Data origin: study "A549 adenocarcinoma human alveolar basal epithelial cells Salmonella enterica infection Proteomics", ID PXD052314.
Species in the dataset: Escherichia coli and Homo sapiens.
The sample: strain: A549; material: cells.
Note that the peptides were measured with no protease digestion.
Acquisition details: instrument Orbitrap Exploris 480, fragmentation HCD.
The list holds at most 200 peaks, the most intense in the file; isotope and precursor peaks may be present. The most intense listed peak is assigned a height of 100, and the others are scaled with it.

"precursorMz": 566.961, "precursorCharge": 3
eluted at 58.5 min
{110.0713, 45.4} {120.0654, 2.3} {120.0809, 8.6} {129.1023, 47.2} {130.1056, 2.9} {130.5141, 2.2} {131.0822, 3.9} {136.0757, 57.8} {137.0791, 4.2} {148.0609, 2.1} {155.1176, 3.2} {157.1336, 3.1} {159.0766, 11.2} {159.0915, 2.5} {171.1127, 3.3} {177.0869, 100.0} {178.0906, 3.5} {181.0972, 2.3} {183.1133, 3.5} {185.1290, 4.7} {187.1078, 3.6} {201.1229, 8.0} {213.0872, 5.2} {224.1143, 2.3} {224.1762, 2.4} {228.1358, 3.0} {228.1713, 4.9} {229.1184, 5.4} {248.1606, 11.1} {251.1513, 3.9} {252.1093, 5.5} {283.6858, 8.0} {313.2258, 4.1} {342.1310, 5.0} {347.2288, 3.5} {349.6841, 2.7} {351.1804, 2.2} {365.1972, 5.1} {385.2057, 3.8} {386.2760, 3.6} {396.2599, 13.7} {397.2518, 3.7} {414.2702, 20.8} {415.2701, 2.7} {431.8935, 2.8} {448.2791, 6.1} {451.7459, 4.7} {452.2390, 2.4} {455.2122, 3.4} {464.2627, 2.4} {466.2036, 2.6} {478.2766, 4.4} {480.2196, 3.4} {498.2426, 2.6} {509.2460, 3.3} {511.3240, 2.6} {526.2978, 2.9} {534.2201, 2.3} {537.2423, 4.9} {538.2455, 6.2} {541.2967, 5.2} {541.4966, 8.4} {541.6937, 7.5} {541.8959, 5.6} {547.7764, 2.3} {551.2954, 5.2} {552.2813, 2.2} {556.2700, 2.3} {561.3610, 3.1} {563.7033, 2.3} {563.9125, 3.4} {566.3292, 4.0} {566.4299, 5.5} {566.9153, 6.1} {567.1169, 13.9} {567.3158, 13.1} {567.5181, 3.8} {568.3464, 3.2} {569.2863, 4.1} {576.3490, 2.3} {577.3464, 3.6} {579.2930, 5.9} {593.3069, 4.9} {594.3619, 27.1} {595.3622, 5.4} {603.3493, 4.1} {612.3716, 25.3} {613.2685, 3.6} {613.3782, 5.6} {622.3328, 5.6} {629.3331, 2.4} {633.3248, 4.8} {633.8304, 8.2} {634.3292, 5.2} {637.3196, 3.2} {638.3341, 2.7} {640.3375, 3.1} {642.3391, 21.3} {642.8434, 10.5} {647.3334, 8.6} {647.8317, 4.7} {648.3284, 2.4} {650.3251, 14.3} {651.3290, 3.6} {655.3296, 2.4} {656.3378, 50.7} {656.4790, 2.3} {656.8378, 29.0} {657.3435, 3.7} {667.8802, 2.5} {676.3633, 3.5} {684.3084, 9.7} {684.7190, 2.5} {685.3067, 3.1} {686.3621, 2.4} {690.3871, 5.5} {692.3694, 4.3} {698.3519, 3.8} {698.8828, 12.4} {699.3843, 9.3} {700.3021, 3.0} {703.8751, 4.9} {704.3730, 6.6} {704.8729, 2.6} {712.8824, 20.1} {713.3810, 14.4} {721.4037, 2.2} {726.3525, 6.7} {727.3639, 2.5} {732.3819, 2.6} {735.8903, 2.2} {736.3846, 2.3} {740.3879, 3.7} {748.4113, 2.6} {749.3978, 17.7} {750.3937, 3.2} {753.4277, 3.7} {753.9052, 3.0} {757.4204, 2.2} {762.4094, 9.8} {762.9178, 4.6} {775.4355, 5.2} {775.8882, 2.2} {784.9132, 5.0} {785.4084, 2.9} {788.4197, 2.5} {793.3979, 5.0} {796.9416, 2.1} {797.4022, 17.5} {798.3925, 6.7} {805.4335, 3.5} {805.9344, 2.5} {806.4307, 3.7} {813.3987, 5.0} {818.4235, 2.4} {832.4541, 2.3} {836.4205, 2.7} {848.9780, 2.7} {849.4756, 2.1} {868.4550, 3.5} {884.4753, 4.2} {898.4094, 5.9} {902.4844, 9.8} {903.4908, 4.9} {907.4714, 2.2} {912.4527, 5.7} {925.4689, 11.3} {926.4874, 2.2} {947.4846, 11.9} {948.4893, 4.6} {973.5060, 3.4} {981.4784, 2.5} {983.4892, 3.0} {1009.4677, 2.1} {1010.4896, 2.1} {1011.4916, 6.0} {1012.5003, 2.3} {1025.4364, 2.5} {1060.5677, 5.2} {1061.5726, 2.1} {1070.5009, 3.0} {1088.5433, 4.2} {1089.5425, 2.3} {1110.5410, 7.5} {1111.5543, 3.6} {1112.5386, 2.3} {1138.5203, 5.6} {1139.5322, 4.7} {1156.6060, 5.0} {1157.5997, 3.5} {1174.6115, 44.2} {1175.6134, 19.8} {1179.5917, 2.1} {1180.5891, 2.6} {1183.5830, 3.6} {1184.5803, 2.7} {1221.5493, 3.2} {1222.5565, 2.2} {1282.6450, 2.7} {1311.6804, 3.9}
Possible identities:
1) LDVNHFAPDELTVKT (prob. 99%)
Mods: none | Formula: C76H119N19O25 | Intensity explained: 14% | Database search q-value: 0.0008 | Protein: Heat shock protein beta-1 (HSPB1, P04792) | Protein positions: 99-113 | Measured neutral mass: 1697.861 Da | Order not fixed by the main ion series: V3-N4
Identified fragments: 110.0713 imm H | 120.0654 y1 | 120.0809 imm F | 201.1229 a2 | 229.1184 b2 | 248.1606 y2 | 347.2288 y3 | 448.2791 y4 | 451.7459 y8(2+) | 551.2954 a5 | 552.2813 y10-NH3(2+) | 561.3610 y5 | 579.2930 b5 | 629.3331 y11(2+) | 726.3525 b6 | 735.8903 y13(2+) | 793.3979 y14(2+) | 797.4022 b7 | 805.4335 y7 | 806.4307 y7 isotope | 884.4753 y8-H2O | 902.4844 y8 | 903.4908 y8 isotope | 981.4784 a9 | 1009.4677 b9 | 1138.5203 b10 | 1139.5322 b10 isotope
Apparently also in the isolation window: KLATPTYGDLNHLVSA, 3+, precursor 567.31. Ions: 177.0869 y2 | 313.2258 b3 | 414.2702 b4 | 511.3240 b5 | 526.2978 y5 | 612.3716 b6 | 753.4277 y7 | 775.4355 b7 | 832.4541 b8 | 868.4550 y8 | 925.4689 y9 | 947.4846 b9 | 1060.5677 b10 | 1088.5433 y10 | 1174.6115 b11